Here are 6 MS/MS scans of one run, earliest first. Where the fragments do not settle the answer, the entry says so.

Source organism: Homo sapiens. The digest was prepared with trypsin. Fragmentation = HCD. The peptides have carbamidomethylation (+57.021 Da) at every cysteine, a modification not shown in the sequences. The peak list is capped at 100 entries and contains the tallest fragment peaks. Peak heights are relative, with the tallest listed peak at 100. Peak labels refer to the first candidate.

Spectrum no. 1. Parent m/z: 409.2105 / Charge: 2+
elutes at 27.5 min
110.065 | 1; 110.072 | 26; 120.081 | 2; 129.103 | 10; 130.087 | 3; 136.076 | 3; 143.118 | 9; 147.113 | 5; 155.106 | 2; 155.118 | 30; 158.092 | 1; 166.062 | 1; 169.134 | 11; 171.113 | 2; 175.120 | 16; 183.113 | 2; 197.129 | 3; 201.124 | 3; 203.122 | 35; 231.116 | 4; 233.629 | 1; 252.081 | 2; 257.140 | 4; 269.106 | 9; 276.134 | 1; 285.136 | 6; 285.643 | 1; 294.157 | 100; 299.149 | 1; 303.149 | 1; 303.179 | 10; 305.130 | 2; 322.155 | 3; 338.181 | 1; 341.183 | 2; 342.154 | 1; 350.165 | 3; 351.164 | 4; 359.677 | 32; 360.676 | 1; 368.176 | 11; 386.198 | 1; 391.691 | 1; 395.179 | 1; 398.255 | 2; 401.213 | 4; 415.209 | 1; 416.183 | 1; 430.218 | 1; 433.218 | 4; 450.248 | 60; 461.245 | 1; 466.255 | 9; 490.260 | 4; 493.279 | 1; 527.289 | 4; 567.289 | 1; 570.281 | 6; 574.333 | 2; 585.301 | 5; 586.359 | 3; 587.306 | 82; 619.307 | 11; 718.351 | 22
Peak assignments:
y1	175.12
y2	303.18
y3	450.25
y4	587.31
y4²⁺	294.16
y5	718.35
y5²⁺	359.68
b2	231.12
b3	368.18
b5²⁺	322.16
y1-NH3	158.09
y3-NH3	433.22
y4-NH3	570.28
y4-NH3²⁺	285.64
y5-NH3²⁺	351.16
b3-H2O	350.17
a2	203.12
internal HF-CO	257.14
internal MH	269.11
internal FQ	276.13
internal HF	285.14
immonium H	110.07
immonium F	120.08
Possible sequences:
  VMHFQR: very strong, 98%
Calculated monoisotopic mass: 816.4065 Da | Bonds covered: 5 of 5 | Protein match: Large ribosomal subunit protein uL10m (MRPL10, Q7Z7H8)

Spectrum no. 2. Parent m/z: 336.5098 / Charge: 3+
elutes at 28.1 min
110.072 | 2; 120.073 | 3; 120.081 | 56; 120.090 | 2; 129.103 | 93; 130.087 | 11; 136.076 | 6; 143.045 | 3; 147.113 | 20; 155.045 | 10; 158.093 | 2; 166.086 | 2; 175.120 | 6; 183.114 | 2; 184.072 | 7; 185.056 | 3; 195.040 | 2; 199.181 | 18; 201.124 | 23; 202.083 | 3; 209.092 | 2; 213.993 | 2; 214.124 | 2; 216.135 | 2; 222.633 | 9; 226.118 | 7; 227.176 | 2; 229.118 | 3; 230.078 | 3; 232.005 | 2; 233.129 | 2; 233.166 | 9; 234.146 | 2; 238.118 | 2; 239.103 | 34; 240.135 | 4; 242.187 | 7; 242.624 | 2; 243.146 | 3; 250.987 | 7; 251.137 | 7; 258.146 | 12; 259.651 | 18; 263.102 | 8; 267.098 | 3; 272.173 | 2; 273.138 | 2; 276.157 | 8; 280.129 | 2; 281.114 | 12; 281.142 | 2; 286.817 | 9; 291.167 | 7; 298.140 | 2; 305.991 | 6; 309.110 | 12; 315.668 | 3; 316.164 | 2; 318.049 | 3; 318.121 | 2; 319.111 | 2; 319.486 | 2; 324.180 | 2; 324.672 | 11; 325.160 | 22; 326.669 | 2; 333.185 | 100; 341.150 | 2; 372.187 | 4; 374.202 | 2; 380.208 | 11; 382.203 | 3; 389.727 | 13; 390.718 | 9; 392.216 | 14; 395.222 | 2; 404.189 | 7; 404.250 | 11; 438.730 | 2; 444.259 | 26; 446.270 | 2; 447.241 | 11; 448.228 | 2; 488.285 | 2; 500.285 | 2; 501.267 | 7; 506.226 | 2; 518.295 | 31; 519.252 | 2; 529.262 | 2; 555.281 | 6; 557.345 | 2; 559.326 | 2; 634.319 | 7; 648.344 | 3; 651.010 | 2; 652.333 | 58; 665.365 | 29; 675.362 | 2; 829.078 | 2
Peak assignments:
y1	147.11
y2	276.16
y3	404.25
y4	518.30
y4²⁺	259.65
y5	665.37
y5²⁺	333.19
y6²⁺	389.73
y7²⁺	447.24
b2	230.08
y1-H2O	129.10
y1-NH3	130.09
y2-H2O	258.15
y4-H2O	500.29
y4-NH3	501.27
y4-NH3²⁺	251.14
y5-H2O²⁺	324.18
y5-NH3²⁺	324.67
y7-NH3²⁺	438.73
a2	202.08
internal NKE	372.19
immonium F	120.08
Possible sequences:
  NDLFNKEK: very strong, 99%
Calculated monoisotopic mass: 1006.5084 Da | Bonds covered: 7 of 7 | Protein match: Large ribosomal subunit protein mL39 (MRPL39, Q9NYK5)

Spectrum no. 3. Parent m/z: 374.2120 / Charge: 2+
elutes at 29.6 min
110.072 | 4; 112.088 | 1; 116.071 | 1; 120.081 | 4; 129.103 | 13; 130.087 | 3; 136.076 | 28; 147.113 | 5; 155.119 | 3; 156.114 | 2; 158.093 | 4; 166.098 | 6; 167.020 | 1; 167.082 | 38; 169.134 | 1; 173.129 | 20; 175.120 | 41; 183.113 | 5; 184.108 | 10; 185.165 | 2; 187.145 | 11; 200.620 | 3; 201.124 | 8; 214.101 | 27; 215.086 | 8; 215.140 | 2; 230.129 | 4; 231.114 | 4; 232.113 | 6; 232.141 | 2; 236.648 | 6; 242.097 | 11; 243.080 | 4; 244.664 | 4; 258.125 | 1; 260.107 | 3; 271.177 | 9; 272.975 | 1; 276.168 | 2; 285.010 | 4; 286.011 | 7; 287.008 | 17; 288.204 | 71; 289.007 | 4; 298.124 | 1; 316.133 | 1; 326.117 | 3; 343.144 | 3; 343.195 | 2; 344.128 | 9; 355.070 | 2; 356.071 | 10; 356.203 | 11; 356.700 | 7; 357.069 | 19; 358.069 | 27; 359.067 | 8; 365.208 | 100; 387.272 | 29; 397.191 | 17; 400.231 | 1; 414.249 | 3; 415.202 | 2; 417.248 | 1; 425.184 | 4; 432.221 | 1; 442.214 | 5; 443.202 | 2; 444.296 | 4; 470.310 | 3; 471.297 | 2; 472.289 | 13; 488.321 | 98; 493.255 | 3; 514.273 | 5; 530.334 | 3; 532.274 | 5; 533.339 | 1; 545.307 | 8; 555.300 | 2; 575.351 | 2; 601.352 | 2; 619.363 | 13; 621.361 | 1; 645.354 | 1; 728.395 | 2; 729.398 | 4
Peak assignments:
y1	175.12
y2	288.20
y3	387.27
y4	488.32
y4²⁺	244.66
y5	619.36
b2	260.11
y1-NH3	158.09
y2-NH3	271.18
y4-H2O	470.31
y4-NH3	471.30
y5-H2O	601.35
b2-H2O	242.10
b2-NH3	243.08
b3-H2O	343.14
b3-NH3	344.13
b4-H2O	442.21
b4-NH3	443.20
b5-H2O	555.30
a2	232.11
precursor-H2O²⁺	365.21
internal TV-CO	173.13
internal TV-H2O	183.11
internal TV	201.12
immonium R-NH3	112.09
Possible sequences:
  QMTVIR: very strong, 98%
Calculated monoisotopic mass: 746.4109 Da | Bonds covered: 5 of 5

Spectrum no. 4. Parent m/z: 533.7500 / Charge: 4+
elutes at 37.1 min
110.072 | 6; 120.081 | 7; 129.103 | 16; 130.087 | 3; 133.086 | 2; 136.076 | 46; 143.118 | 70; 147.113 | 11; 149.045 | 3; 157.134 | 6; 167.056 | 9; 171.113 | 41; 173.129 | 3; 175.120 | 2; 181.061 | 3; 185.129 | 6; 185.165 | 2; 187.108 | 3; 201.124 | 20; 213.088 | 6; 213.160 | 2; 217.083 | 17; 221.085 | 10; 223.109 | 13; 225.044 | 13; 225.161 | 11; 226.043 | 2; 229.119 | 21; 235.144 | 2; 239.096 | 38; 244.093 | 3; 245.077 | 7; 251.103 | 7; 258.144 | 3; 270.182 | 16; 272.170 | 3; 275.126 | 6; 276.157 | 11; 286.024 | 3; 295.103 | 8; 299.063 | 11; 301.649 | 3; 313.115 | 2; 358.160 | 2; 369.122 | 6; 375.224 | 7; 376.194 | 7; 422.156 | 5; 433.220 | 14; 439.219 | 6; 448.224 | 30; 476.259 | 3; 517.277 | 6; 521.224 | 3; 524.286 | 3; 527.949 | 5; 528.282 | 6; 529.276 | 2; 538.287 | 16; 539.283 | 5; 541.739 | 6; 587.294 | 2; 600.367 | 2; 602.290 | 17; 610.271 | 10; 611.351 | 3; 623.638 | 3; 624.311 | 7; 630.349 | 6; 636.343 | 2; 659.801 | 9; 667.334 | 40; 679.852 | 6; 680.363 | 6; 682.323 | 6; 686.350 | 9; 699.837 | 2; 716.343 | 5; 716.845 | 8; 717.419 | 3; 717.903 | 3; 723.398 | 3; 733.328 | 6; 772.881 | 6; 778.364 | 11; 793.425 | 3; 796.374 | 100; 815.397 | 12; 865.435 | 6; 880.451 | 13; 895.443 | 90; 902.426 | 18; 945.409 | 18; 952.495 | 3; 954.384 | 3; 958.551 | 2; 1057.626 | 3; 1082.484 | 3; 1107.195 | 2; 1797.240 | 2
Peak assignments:
y1	175.12
y3	376.19
y5	602.29
y5²⁺	301.65
y6	733.33
y8	945.41
y9²⁺	541.74
y10²⁺	610.27
y11²⁺	659.80
y12²⁺	716.34
y13²⁺	772.88
b2	245.08
b12²⁺	699.84
y6-H2O²⁺	358.16
b7-NH3	796.37
b8-NH3	895.44
a2	217.08
immonium H	110.07
y12²⁺ iso1	716.85
Possible sequences:
  DEQDVLLVHHPDMPENSR with an M+1 precursor: moderate, 80%
  DEQ[+0.9840]DVLLVHHPDMPENSR: very weak, 5%
Protein match: GTPase Era, mitochondrial (ERAL1, O75616)

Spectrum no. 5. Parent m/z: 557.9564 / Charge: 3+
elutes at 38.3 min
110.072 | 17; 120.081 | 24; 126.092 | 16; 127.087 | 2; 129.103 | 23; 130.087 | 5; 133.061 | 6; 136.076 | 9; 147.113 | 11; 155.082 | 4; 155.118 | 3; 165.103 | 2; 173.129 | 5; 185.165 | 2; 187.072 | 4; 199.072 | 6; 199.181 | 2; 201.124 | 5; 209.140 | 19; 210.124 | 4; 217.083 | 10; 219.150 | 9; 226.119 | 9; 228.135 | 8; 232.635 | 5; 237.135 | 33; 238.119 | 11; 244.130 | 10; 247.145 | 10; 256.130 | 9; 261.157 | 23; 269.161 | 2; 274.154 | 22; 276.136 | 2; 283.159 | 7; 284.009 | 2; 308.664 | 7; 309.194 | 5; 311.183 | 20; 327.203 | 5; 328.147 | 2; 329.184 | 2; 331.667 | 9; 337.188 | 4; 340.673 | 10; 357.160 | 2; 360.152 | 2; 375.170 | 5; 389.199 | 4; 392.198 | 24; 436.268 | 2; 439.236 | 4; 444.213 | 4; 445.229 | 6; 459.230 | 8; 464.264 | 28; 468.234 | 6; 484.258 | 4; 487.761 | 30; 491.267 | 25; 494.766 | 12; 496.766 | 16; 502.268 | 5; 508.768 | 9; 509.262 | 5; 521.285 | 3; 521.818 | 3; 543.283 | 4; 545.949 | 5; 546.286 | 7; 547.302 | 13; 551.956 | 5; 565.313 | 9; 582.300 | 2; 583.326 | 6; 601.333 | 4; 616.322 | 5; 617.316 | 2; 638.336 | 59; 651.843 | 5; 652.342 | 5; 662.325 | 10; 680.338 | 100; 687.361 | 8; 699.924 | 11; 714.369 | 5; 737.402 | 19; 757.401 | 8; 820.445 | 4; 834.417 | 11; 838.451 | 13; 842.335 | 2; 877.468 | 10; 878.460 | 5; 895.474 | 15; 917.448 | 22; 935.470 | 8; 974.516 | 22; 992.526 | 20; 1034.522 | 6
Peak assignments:
y1	147.11
y2	261.16
y3	392.20
y4	491.27
y5	638.34
y6	737.40
y7	838.45
y8	895.47
y9	992.53
y9²⁺	496.77
b4	464.26
b4²⁺	232.64
b5	565.31
b5²⁺	283.16
b6	680.34
b6²⁺	340.67
b7²⁺	389.20
b8	834.42
b9	935.47
b9²⁺	468.23
b10	1034.52
y1-H2O	129.10
y1-NH3	130.09
y2-NH3	244.13
y3-NH3	375.17
y7-H2O	820.45
y8-H2O	877.47
y8-H2O²⁺	439.24
y9-H2O	974.52
y9-H2O²⁺	487.76
b5-H2O	547.30
b5-H2O²⁺	274.15
b6-H2O	662.33
b6-H2O²⁺	331.67
b9-H2O	917.45
b9-H2O²⁺	459.23
b10-H2O²⁺	508.77
b11-H2O²⁺	582.30
a4	436.27
a6	652.34
precursor-H2O³⁺	551.96
internal PG-CO	127.09
internal PG	155.08
internal TV-CO	173.13
internal TD-H2O	199.07
internal TV	201.12
internal TD	217.08
internal VF-CO	219.15
internal PGT-H2O	238.12
internal VF	247.15
internal PGT	256.13
internal PGTVF	502.27
internal PGTVFV	601.33
immonium H	110.07
immonium F	120.08
Possible sequences:
  [+42.0106]-HVGKTDPGTVFVMNK: moderate, 65%
  HVGK[+42.0106]TDPGTVFVMNK: very weak, 30%
Protein match: Large ribosomal subunit protein mL39 (MRPL39, Q9NYK5)

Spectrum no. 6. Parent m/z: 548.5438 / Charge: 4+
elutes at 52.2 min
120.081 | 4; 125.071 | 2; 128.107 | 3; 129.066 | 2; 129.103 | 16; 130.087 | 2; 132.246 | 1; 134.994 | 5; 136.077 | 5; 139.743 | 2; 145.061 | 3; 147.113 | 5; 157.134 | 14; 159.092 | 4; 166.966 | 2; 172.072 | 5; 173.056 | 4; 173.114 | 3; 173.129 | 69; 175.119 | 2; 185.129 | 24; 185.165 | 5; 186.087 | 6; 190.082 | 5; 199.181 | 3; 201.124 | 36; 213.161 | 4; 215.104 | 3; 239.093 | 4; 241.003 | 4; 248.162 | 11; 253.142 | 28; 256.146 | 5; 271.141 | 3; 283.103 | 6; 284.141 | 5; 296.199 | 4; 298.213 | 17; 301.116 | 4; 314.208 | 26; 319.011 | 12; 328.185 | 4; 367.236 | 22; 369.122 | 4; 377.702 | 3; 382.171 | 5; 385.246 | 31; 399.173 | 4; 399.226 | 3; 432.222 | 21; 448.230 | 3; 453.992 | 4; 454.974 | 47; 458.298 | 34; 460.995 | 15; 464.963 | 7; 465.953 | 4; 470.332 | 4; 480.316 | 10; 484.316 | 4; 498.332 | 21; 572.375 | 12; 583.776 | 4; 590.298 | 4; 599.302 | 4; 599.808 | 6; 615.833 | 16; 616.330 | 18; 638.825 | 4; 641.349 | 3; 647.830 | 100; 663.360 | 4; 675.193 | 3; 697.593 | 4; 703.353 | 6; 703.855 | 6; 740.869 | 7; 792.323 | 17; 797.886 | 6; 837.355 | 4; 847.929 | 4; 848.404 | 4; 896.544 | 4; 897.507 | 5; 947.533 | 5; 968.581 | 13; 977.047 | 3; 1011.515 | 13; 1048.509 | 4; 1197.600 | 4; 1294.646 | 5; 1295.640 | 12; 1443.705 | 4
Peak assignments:
y1	147.11
y2	248.16
y4	458.30
y8	1011.52
y9	1197.60
y9²⁺	599.30
y10	1294.65
y10²⁺	647.83
y10³⁺	432.22
y13²⁺	797.89
b2	201.12
b3	314.21
b4	385.25
b5	498.33
b9	897.51
y1-H2O	129.10
y1-NH3	130.09
y9-H2O²⁺	590.30
y10-CH4SO²⁺	615.83
y10-H2O²⁺	638.83
y11-NH3²⁺	703.35
b3-H2O	296.20
b4-H2O	367.24
b5-H2O	480.32
a2	173.13
a5	470.33
internal DG-CO	145.06
internal LA-CO	157.13
internal DG	173.06
internal LA	185.13
internal LV-CO	185.17
internal GQ	186.09
internal LV	213.16
internal VD	215.10
internal PW-CO	256.15
internal PW	284.14
internal ILA	298.21
internal DGQ	301.12
internal LVD	328.19
internal ALVD	399.23
immonium Y	136.08
immonium W	159.09
y10-CH4SO²⁺ iso1	616.33
y11-NH3²⁺ iso1	703.86
Possible sequences:
  SILALVDGQPWDM[+15.9949]YKPLTK: very strong, 99%
Calculated monoisotopic mass: 2190.1395 Da | Bonds covered: 11 of 18 | Protein match: Large ribosomal subunit protein mL39 (MRPL39, Q9NYK5)